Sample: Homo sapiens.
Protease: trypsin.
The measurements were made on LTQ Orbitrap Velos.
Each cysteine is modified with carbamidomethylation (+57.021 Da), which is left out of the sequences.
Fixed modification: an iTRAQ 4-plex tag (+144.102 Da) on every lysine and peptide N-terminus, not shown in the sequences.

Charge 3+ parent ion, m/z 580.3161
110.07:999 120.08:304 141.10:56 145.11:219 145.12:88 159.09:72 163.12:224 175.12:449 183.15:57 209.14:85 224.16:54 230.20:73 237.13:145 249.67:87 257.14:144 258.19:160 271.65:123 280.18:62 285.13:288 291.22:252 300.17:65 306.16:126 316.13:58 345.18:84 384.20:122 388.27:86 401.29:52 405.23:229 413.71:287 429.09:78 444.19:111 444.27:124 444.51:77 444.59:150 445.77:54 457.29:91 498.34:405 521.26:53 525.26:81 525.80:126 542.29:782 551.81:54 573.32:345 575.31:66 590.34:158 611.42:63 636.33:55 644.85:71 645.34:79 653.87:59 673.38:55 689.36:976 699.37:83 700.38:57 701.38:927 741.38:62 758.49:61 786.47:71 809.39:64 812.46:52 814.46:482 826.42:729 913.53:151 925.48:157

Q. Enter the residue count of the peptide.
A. 12 amino acid residues.

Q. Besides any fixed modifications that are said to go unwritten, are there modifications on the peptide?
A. No modification to report.

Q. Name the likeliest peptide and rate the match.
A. LWEQLVHFHVMR
Probability correct: 99%

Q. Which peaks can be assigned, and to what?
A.
110.07 H immonium
689.36 y5
701.38 b4
542.29 y4
826.42 y6
814.46 b5
175.12 y1
573.32 b3
120.08 F immonium
285.13 int(HF)
413.71 y6++
405.23 y3
145.11 cleaved tag
258.19 b1
925.48 y7
913.53 b6
237.13 int(VH)
257.14 int(HF-CO)
306.16 y2
525.80 b7++
444.27 b2
271.65 y4++
384.20 int(VHF)
444.19 int(WEQ)
209.14 int(VH-CO)
345.18 y5++
525.26 y4-NH3
230.20 a1
159.09 W immonium
786.47 a5
809.39 y6-NH3
741.38 y11++
316.13 int(WE)
673.38 a4
521.26 int(VHFH)

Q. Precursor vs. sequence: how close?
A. The m/z calculates to 580.3159, so the error is +0.3 ppm.

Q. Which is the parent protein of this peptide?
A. Proteasome assembly chaperone 4 (PSMG4, Q5JS54), residues 21 to 32.